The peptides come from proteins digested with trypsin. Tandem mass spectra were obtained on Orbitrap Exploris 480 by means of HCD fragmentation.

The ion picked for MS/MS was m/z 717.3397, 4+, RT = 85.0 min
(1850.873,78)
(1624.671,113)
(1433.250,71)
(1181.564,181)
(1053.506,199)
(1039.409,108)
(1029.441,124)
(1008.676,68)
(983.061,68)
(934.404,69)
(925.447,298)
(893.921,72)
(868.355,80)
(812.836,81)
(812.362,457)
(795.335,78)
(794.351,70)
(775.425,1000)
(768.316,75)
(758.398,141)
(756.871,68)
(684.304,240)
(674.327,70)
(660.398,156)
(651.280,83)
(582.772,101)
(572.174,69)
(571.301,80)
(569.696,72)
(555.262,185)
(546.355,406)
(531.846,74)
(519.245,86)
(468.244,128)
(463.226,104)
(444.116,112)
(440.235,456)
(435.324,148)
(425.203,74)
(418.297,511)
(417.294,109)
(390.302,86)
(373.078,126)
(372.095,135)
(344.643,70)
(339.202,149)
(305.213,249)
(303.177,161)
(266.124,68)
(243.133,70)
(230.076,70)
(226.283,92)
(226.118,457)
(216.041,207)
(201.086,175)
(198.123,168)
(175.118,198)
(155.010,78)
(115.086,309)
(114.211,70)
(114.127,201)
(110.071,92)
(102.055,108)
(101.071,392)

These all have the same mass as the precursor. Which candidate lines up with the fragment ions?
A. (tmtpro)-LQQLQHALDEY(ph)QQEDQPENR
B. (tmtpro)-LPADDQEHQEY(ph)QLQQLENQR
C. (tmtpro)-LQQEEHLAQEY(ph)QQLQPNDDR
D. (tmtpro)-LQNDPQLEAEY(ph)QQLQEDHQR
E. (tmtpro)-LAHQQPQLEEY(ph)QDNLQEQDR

D fits best. Matches (b and y ions) = 3 for A, 4 for B, 3 for C, 16 for D and 3 for E.

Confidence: 0.99
Labelled peaks: b4 (775.425); b1 (418.297); internal PQ (226.118); y6 (812.362); y3 (440.235); b2 (546.355); imm(Q) (101.071); y7 (925.447); cleaved tag (305.213); y5 (684.304); imm(Y(ph)) (216.041); y8 (1053.506); y1 (175.118); y4 (555.262); y9 (1181.564); internal EA (201.086); internal PQ-CO (198.123); y2 (303.177); b3 (660.398); internal PQL (339.202); b4-NH3 (758.398); internal Y(ph)Q (372.095); internal PQLE (468.244); internal EY(ph) (373.078); y12 (1624.671); internal AEY(ph) (444.116); imm(E) (102.055); y7++ (463.226); y9-NH3++ (582.772); imm(H) (110.071); a1 (390.302); y12++ (812.836); y13-H2O++ (868.355); y6-NH3 (795.335); y11-H2O++ (768.316); y6-H2O (794.351); internal ND (230.076); internal LE (243.133); internal AEY(ph)Q (572.174); internal HQ (266.124)